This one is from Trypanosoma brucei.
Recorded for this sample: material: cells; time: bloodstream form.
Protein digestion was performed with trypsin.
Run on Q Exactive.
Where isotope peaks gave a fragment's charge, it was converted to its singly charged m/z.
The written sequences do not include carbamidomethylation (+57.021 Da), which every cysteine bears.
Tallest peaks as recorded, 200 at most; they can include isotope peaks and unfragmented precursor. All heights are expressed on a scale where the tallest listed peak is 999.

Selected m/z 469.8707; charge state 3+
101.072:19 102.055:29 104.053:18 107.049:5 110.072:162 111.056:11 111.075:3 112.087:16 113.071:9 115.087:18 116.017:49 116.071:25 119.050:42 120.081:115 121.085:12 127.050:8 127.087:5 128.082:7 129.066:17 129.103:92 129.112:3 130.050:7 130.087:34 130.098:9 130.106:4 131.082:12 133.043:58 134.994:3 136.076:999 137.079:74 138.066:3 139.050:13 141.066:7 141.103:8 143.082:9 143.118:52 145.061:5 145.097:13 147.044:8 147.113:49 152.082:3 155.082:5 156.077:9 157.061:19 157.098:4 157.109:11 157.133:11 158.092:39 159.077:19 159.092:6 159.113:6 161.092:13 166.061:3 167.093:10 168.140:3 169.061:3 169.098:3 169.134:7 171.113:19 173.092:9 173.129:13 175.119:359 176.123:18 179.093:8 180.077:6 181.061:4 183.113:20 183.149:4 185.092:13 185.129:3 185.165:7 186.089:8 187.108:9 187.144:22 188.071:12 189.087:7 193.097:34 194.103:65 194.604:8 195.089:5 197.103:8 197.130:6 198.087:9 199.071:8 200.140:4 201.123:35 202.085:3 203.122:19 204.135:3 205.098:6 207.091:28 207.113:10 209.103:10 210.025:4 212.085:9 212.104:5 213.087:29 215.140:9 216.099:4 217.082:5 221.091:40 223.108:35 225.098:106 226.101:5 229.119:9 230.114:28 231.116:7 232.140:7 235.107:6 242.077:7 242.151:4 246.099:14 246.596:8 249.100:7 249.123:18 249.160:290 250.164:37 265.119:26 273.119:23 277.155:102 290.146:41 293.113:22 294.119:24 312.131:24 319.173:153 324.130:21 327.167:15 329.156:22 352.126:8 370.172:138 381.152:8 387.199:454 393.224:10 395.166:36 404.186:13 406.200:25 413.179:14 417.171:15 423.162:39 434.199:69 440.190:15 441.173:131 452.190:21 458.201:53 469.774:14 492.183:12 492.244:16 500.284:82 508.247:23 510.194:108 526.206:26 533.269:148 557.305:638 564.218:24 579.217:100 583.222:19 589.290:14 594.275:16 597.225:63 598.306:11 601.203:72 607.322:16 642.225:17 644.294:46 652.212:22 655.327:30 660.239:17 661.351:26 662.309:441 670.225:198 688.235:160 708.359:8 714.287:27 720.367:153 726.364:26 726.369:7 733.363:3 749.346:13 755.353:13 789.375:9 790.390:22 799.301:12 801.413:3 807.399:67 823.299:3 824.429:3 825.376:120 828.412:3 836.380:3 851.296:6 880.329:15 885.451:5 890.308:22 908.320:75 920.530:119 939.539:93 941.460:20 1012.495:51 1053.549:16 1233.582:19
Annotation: 175.119 y_1 +R, 290.146 y_2 +D, 387.199 y_3 +P, 194.103 y_3++, 500.284 y_4 +L, 557.305 y_5 +G, 720.367 y_6 +Y, 807.399 y_7 +S, 225.098 b_2 +HS, 312.131 b_3 +S, 441.173 b_4 +E, 221.091 b_4++, 601.203 b_5 +C, 688.235 b_6 +S, 851.296 b_7 +Y, 908.320 b_8 +G, 157.109 y_1-H2O, 158.092 y_1-NH3, 273.119 y_2-NH3, 370.172 y_3-NH3, 207.091 b_2-H2O, 294.119 b_3-H2O, 423.162 b_4-H2O, 212.085 b_4-H2O++, 670.225 b_6-H2O, 890.308 b_8-H2O, 197.103 a_2, 413.179 a_4, 660.239 a_6, 880.329 a_8, 143.118 int GL-CO, 171.113 int GL, 185.092 int PD-CO, 189.087 int SE-CO, 199.071 int SE-H2O, 213.087 int PD, 217.082 int SE, 102.055 Imm-E, 110.072 Imm-H, 112.087 Imm-R-NH3, 129.112 Imm-R, 133.043 Imm-C(cam), 136.076 Imm-Y, 111.075 Imm-H isotope, 137.079 Imm-Y isotope, 176.123 y_1 isotope, 194.604 y_3++ isotope, 226.101 b_2 isotope
Potential peptides:
- HSSECSYGLPDR: secure
Share of listed intensity explained: 54% | Backbone bonds with an ion: 10 of 11 | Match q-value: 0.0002 | Protein: Small ribosomal subunit protein RACK1 (P69103) | Protein positions: 50-61 | Precursor neutral mass: 1406.590 Da